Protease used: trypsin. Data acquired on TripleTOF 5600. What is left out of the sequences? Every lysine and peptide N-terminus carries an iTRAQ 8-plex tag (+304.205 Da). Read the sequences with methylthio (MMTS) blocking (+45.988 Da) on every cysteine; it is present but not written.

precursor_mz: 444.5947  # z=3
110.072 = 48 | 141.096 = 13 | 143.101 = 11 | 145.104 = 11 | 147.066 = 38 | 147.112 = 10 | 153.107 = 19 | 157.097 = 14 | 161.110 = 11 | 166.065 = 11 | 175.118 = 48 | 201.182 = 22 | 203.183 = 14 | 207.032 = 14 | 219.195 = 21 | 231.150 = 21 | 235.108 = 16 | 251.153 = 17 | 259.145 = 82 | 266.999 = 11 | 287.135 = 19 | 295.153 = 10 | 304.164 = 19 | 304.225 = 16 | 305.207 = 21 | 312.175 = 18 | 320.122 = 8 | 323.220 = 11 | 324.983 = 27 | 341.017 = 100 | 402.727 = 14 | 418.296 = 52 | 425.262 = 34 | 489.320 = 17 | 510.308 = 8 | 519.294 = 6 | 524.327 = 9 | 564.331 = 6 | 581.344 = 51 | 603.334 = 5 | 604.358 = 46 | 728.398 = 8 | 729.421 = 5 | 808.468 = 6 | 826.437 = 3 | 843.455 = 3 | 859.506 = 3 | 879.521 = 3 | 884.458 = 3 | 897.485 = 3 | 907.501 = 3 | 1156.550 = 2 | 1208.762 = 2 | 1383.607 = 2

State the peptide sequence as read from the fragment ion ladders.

The neutral mass is 1330.762 Da for the 3+ precursor at m/z 444.5947.

We read the y series from the C-terminus, starting from water plus a proton (19.018):
y1 175.118: +156.100 = R
y2 312.175: +137.057 = H
y3 425.262: +113.087 = L/I
y4 524.327: +99.065 = V
y5 581.344: +57.017 = G
y7 843.455: +262.111 = possibly D + F (order not shown)
From the last y ion to the intact peptide (MH+): 488.31 = possibly A + L/I, after taking off the terminal +304.21 (order not shown)

b ions read from the N-terminal end; the starting point is a proton (1.007):
b1 418.296: +417.289 = L/I with the terminal +304.21
b 604.358: +186.062 = possibly W, or A + D, or E + G (order not shown)
b 907.501: +303.143 = possibly M(+15.99) + R (order not shown)
Gap from the last b ion to MH+ - H2O: 406.26 = a gap, not read here

The complement of y 843.455 lies 71.03 from b 418.296: A
The complement of y 843.455 lies 115.04 from b 604.358: D
The complement of y 581.344 lies 147.07 from b 604.358: F

Answer: the peptide is LADFGVLHR, with calculated mass 1330.766 Da. Caveat: nothing in these steps tells L from I.

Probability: 0.99
Ions assigned:
- H immonium, 110.072
- y1, 175.118
- y2-NH3, 295.153
- int FGV, 304.164
- y2, 312.175
- int DFG, 320.122
- b1, 418.296
- y3, 425.262
- y4, 524.327
- y5-NH3, 564.331
- y5, 581.344
- b3, 604.358
- y7-NH3, 826.437
- y7, 843.455
- a6, 879.521
- b6, 907.501